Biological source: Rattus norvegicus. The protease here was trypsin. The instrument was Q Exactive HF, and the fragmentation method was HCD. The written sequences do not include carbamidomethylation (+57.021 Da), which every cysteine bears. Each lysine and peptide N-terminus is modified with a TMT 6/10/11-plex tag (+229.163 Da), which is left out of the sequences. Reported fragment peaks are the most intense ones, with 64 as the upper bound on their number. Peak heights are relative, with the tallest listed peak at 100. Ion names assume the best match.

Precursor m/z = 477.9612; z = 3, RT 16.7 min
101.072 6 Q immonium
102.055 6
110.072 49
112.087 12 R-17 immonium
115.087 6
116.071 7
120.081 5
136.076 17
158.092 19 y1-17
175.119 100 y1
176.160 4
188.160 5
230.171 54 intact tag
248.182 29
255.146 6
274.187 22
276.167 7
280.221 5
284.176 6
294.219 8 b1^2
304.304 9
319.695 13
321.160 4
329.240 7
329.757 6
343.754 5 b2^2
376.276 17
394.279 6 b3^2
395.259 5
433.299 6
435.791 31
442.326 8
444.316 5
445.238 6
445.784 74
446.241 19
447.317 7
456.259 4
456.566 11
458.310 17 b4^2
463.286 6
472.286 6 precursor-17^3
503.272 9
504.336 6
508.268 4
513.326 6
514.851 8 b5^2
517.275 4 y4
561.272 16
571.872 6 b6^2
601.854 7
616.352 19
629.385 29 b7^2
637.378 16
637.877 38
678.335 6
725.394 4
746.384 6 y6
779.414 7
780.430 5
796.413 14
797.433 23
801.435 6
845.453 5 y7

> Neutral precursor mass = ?
That works out to 1430.862 Da: (m/z − 1.00728) × 3.

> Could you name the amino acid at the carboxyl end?
R, that is, arginine.

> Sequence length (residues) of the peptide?
8 residues in total.

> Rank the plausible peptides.
KVTQINDR, 99%

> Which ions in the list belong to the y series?
y1, y4, y6 and y7.

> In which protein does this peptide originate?
WAS/WASL-interacting protein family member 3 (Wipf3, Q9Z0G8), residues 61 to 68.